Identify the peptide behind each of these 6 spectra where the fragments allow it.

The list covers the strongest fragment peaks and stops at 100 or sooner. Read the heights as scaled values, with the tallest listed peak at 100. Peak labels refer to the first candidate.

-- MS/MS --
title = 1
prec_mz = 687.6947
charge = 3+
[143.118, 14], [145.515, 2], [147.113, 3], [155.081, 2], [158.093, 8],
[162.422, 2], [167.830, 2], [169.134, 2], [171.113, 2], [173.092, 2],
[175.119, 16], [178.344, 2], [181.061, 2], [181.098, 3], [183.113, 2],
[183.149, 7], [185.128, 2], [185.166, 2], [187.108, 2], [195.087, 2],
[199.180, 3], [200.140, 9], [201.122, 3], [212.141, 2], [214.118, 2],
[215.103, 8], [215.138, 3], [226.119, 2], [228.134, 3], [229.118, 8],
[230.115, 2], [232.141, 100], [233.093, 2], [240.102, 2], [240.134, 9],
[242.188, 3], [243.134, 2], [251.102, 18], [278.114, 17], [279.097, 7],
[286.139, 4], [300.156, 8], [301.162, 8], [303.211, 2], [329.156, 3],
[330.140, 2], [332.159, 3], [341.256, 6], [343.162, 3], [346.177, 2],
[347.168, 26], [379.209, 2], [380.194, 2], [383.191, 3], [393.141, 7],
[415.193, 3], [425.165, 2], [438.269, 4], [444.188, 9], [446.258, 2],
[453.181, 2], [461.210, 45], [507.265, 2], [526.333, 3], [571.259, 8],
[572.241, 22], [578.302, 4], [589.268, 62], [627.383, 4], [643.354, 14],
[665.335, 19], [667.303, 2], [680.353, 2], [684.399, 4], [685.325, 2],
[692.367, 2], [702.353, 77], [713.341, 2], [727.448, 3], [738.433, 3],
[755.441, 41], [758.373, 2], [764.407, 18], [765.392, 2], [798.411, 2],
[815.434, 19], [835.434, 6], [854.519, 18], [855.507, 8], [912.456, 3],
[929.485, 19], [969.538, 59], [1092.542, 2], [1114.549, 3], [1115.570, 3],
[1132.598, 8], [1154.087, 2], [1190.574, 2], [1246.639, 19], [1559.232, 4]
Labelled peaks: 175.119: y1, 232.141: y2, 347.168: y3, 461.210: y4, 589.268: y5, 702.353: y6, 815.434: y7, 929.485: y8, 1092.542: y9, 242.188: b2, 341.256: b3, 526.333: b5, 627.383: b6, 684.399: b7, 755.441: b8, 854.519: b9, 969.538: b10, 1132.598: b11, 1246.639: b12, 158.093: y1-NH3, 329.156: y3-H2O, 330.140: y3-NH3, 444.188: y4-NH3, 572.241: y5-NH3, 685.325: y6-NH3, 343.162: y6-NH3(2+), 798.411: y7-NH3, 912.456: y8-NH3, 438.269: b4-NH3, 1115.570: b11-NH3, 727.448: a8, 143.118: int. AV-CO, 155.081: int. AT-H2O, 171.113: int. AV, 173.092: int. AT, 187.108: int. VD-CO, 200.140: int. NL-CO, 214.118: int. VN, 215.103: int. VD, 228.134: int. NL, 230.115: int. ATG, 251.102: int. DY-CO, 278.114: int. YN, 279.097: int. DY, 286.139: int. AVD, 393.141: int. DYN
Match: KLVNATGAVDYNLLQNN[Deamidated]GR, probability 99%
PTMs: deamidation on N17; Monoisotopic mass: 2060.0651 Da; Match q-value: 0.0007

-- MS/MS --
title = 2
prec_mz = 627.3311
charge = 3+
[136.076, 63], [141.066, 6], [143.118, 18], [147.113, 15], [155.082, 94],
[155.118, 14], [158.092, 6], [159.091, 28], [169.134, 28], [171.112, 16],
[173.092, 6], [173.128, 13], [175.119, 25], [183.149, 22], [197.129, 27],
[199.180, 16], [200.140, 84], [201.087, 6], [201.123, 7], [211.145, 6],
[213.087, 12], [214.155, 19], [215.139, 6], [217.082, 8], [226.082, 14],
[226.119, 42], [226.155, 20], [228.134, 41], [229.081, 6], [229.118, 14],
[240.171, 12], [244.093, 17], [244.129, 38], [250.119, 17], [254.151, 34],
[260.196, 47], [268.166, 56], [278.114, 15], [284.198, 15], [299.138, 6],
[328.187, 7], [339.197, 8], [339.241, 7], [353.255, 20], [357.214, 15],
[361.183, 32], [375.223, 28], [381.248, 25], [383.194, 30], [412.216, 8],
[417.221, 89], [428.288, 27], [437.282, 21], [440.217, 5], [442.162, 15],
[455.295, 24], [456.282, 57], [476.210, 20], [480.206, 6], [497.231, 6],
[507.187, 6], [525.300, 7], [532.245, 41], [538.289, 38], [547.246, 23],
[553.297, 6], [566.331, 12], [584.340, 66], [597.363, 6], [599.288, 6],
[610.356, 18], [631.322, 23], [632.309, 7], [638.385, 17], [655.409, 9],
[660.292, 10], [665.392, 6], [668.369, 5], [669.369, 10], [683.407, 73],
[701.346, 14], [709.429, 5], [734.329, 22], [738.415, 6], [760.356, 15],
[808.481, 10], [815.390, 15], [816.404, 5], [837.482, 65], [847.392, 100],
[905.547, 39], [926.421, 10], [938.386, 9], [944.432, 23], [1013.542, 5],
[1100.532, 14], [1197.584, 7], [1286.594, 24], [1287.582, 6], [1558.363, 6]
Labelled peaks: 260.196: y2, 375.223: y3, 538.289: y4, 701.346: y5, 815.390: y6, 944.432: y7, 1100.532: y9, 1197.584: y10, 599.288: y10(2+), 228.134: b2, 455.295: b4, 584.340: b5, 683.407: b6, 837.482: b8, 357.214: y3-H2O, 926.421: y7-H2O, 339.197: b3-NH3, 437.282: b4-H2O, 566.331: b5-H2O, 665.392: b6-H2O, 200.140: a2, 655.409: a6, 254.151: int. VPG, 328.187: int. VEV, 383.194: int. EVPG, 442.162: int. YYD, 456.282: int. KVEV, 497.231: int. PGVEN, 136.076: immonium Y
Match: [Carbamidomethyl]-GIKVEVPGVENYYDKL, probability 65%; else GIK[Carbamidomethyl]VEVPGVENYYDKL, probability 5%
The fragments leave the site open.

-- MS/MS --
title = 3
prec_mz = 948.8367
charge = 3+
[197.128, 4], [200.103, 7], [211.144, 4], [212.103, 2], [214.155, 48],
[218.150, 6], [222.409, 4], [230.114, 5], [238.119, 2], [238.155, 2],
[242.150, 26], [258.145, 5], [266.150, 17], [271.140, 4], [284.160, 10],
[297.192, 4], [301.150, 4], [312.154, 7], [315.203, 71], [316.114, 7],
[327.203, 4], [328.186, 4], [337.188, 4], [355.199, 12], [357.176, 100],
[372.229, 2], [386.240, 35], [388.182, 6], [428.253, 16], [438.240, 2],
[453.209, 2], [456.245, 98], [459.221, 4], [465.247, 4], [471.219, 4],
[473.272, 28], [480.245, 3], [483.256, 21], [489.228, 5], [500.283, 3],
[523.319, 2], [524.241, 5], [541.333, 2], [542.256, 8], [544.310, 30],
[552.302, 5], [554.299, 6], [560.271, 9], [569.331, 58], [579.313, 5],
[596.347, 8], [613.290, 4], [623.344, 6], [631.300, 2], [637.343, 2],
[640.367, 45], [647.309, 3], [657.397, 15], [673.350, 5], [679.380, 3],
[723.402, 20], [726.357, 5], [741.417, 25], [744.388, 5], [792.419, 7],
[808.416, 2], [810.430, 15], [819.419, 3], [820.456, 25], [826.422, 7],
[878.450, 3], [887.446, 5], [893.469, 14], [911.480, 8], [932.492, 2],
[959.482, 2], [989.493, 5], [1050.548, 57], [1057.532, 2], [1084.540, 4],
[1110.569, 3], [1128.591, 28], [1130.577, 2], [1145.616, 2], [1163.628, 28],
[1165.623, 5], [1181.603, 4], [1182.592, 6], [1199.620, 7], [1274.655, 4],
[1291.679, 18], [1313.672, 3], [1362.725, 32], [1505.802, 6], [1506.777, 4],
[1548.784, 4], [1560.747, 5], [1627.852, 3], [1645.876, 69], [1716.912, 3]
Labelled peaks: 218.150: y2, 315.203: y3, 386.240: y4, 473.272: y5, 544.310: y6, 657.397: y7, 820.456: y8, 1050.548: y10, 1163.628: y11, 1291.679: y12, 1362.725: y13, 1645.876: y16, 1716.912: y17, 242.150: b2, 357.176: b3, 456.245: b4, 569.331: b5, 640.367: b6, 741.417: b7, 1128.591: b11, 1199.620: b12, 297.192: y3-H2O, 1145.616: y11-H2O, 1274.655: y12-NH3, 637.343: y12-H2O(2+), 673.350: y13-NH3(2+), 1627.852: y16-H2O, 438.240: b4-H2O, 723.402: b7-H2O, 810.430: b8-H2O, 911.480: b9-H2O, 1110.569: b11-H2O, 1182.592: b12-NH3, 214.155: a2, 428.253: a4, 541.333: a5, 200.103: int. QA, 212.103: int. TQ-H2O, 230.114: int. TQ, 258.145: int. SVA, 266.150: int. PSV-H2O, 271.140: int. QAA, 284.160: int. PSV, 301.150: int. TQA, 328.186: int. LDV, 355.199: int. APSV, 388.182: int. STQA, 483.256: int. PSVAQ
Match: [Carbamidomethyl]-ALDVLATSTQAAPSVAQLTEYLASAPAK, probability 75%

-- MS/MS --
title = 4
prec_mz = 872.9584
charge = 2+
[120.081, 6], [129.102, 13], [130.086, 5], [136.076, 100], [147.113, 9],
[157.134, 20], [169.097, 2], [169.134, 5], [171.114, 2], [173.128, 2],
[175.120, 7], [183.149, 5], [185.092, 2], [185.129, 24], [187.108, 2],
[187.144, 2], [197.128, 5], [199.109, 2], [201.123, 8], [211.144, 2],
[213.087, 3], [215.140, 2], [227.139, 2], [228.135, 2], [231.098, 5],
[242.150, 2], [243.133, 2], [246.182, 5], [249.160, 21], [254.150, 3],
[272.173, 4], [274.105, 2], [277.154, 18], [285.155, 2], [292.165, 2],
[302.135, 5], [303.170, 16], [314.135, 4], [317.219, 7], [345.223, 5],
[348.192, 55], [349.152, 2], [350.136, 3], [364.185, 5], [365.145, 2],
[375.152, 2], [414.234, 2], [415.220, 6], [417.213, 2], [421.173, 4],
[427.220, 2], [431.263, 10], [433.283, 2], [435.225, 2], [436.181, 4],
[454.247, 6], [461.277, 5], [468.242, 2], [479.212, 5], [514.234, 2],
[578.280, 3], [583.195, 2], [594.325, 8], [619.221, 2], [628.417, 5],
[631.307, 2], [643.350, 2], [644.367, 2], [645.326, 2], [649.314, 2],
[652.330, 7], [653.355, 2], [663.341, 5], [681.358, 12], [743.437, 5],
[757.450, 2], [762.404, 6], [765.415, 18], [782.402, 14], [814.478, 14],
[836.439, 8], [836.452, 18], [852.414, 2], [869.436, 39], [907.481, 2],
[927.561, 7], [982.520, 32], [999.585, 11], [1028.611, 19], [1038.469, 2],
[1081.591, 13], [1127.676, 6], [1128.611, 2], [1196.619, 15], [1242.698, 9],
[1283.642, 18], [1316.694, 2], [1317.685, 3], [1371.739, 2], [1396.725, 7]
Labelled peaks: 147.113: y1, 246.182: y2, 317.219: y3, 431.263: y4, 594.325: y5, 681.358: y6, 782.402: y7, 869.436: y8, 435.225: y8(2+), 982.520: y9, 1081.591: y10, 1196.619: y11, 1283.642: y12, 1396.725: y13, 185.129: b2, 348.192: b3, 461.277: b4, 663.341: b6, 762.404: b7, 129.102: y1-H2O, 130.086: y1-NH3, 414.234: y4-NH3, 852.414: y8-NH3, 645.326: b6-H2O, 157.134: a2, 433.283: a4, 171.114: int. AV, 173.128: int. LS-CO, 201.123: int. LS, 249.160: int. LY-CO, 277.154: int. LY, 285.155: int. NAV, 302.135: int. SDV, 349.152: int. YNA, 364.185: int. YLS, 365.145: int. SYN, 415.220: int. LSDV, 436.181: int. SYNA, 479.212: int. YLSD, 136.076: immonium Y
Match: ALYLSDVLSTSYNAVK selected as M+1, probability 90%
PTMs: none; Monoisotopic mass: 1742.9091 Da; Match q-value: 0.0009

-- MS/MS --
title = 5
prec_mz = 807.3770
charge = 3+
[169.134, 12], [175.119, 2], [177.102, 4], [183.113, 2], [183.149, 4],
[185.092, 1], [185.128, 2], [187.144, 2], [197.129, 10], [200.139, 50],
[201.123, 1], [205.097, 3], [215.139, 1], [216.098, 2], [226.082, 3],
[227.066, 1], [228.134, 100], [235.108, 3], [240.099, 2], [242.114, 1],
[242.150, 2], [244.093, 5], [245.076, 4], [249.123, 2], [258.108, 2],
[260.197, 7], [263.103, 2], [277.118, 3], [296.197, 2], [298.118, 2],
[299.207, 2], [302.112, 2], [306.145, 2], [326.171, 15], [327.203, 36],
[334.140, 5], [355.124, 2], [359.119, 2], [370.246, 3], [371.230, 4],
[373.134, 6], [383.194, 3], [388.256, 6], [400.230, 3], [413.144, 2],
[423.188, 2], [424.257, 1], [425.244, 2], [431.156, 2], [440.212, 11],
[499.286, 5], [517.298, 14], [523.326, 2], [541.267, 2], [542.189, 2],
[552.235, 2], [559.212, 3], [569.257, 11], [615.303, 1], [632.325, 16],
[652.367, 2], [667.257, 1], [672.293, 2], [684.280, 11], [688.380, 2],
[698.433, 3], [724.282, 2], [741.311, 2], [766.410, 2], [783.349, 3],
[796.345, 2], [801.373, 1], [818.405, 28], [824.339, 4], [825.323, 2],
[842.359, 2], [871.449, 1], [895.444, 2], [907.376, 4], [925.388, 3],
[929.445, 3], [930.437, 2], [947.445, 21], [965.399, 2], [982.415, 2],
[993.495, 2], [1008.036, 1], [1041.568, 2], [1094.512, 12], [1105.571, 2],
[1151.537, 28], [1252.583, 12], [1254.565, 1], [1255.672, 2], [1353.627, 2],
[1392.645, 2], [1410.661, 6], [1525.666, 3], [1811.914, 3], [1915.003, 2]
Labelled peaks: 260.197: y2, 388.256: y3, 517.298: y4, 632.325: y5, 818.405: y6, 947.445: y7, 1094.512: y8, 1151.537: y9, 1252.583: y10, 1353.627: y11, 1410.661: y12, 1525.666: y13, 228.134: b2, 327.203: b3, 424.257: b4, 523.326: b5, 652.367: b6, 766.410: b7, 895.444: b8, 370.246: y3-H2O, 371.230: y3-NH3, 499.286: y4-H2O, 615.303: y5-NH3, 929.445: y7-H2O, 1392.645: y12-H2O, 200.139: a2, 299.207: a3, 801.373: precursor-H2O(3+), 169.134: int. VP-CO, 177.102: int. GF-CO, 197.129: int. VP, 205.097: int. GF, 216.098: int. EN-CO, 226.082: int. EN-H2O, 227.066: int. ED-H2O, 240.099: int. EQ-H2O, 242.150: int. QL, 244.093: int. EN, 245.076: int. ED, 249.123: int. FE-CO, 258.108: int. EQ, 277.118: int. FE, 296.197: int. VPV, 302.112: int. WD, 306.145: int. TGF, 326.171: int. PVE, 334.140: int. GFE, 355.124: int. ENE-H2O, 359.119: int. NED, 373.134: int. ENE, 413.144: int. EWD-H2O, 431.156: int. EWD, 440.212: int. PVEN, 559.212: int. WDEQ, 569.257: int. PVENE, 684.280: int. PVENED
Match: [Carbamidomethyl]-VAVPVENEDGTTGFEWDEQLK, probability 75%

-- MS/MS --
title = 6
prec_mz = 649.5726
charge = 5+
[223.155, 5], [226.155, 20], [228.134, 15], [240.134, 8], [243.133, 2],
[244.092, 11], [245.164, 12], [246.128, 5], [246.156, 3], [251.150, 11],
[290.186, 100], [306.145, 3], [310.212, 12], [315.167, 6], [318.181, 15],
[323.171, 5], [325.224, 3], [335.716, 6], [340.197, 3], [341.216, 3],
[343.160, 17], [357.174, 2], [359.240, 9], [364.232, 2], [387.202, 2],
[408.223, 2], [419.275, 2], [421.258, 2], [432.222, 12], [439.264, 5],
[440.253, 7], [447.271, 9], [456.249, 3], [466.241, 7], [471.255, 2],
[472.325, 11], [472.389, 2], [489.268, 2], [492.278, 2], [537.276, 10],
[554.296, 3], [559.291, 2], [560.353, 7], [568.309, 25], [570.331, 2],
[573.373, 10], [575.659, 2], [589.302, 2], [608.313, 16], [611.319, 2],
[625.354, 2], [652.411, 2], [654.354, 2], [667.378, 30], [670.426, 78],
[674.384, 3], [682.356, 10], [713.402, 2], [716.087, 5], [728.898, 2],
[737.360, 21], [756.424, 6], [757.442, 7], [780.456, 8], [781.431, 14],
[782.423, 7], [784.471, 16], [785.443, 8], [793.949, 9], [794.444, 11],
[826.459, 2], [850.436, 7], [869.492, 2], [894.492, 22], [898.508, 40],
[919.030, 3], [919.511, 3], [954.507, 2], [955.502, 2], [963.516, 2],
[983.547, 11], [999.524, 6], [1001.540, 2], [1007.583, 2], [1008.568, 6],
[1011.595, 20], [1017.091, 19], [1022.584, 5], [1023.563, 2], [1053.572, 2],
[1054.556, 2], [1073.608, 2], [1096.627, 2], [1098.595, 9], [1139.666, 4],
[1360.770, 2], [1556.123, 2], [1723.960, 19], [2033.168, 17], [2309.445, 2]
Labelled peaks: 246.156: y2, 359.240: y3, 472.325: y4, 573.373: y5, 670.426: y6, 335.716: y6(2+), 784.471: y7, 898.508: y8, 1011.595: y9, 793.949: y14(2+), 1723.960: y15, 919.030: y16(2+), 2033.168: y18, 1017.091: y18(2+), 716.087: y19(3+), 318.181: b2, 432.222: b3, 999.524: b9, 1098.595: b10, 652.411: y6-H2O, 728.898: y13-NH3(2+), 785.443: y14-NH3(2+), 1008.568: y18-NH3(2+), 290.186: a2, 223.155: int. LH-CO, 226.155: int. PK, 228.134: int. LN, 244.092: int. DGA, 251.150: int. LH, 310.212: int. VLP, 325.224: int. PKV, 340.197: int. NPK, 341.216: int. GAVL, 343.160: int. VDGA, 364.232: int. LHL, 439.264: int. NPKV, 440.253: int. PKVD, 447.271: int. PVLH, 560.353: int. PVLHL, 568.309: int. PKVDGA
Match: [Carbamidomethyl]-FLNPKVDGAVLPVLHLNGYKINNPTLLAR, probability 70%

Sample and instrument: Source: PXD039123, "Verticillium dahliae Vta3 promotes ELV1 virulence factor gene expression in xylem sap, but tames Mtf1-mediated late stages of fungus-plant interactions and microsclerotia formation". Taxonomy: Verticillium dahliae JR2. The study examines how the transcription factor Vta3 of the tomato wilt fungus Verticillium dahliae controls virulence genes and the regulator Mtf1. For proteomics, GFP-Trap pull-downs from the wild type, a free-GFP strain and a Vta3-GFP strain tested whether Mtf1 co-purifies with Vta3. Mycelium grown 5 days in potato dextrose medium; protein extraction, GFP-Trap agarose pull-down, chloroform-methanol extraction, trypsin digest with RapiGest, StageTip cleanup; nanoLC-MS/MS on Q Exactive HF (HCD), MaxQuant/Perseus label-free analysis. The proteins had been digested by trypsin. Instrument for these spectra: Q Exactive HF. Where isotope peaks gave a fragment's charge, it was converted to its singly charged m/z.